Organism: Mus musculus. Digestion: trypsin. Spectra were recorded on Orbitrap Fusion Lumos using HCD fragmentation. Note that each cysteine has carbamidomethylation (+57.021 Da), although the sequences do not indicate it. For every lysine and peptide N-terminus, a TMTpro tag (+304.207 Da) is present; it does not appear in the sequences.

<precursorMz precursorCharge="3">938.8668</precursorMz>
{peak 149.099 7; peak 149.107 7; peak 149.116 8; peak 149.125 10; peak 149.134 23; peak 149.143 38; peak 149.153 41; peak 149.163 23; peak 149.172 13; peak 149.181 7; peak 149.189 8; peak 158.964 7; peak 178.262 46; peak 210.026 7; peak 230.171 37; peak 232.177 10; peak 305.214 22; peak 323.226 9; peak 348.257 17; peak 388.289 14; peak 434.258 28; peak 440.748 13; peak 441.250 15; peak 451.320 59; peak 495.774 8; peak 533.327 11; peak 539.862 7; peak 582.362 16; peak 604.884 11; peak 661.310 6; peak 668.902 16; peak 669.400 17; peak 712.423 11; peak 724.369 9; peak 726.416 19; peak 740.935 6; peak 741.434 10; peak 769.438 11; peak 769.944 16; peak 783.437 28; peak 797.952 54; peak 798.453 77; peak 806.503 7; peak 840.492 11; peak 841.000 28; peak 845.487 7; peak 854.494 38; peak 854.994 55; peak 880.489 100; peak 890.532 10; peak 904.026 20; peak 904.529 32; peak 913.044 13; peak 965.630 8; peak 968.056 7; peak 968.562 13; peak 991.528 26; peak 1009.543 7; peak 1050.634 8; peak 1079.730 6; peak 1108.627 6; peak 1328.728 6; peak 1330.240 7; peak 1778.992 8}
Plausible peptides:
1. EVKLEESGGGLVQPGGSMK: 0.50
2. EVKIEESGGGLVQPGGSMK: 0.50
I/L variants: identical fragment masses.
Neutral mass: 2813.579 Da
Peak labels (first sequence): 880.489 y6 | 798.453 b10++ 13C | 451.320 y1 | 854.994 b11++ 13C | 797.952 b10++ | 854.494 b11++ | 904.529 b12++ 13C | 434.258 b1 | 783.437 y5 | 991.528 y7-NH3 | 305.214 whole tag | 904.026 b12++ | 726.416 y4 | 669.400 y3 | 668.902 b6++ | 582.362 y2 | 769.944 b9++ 13C | 968.562 b13++ 13C | 440.748 y6++ | 533.327 b2 | 769.438 b9++ | 712.423 b7++ | 741.434 b8++ 13C | 495.774 y7-H2O++ | 965.630 b3 | 968.056 b13++ | 539.862 b4++ | 845.487 b11-H2O++ | 740.935 b8++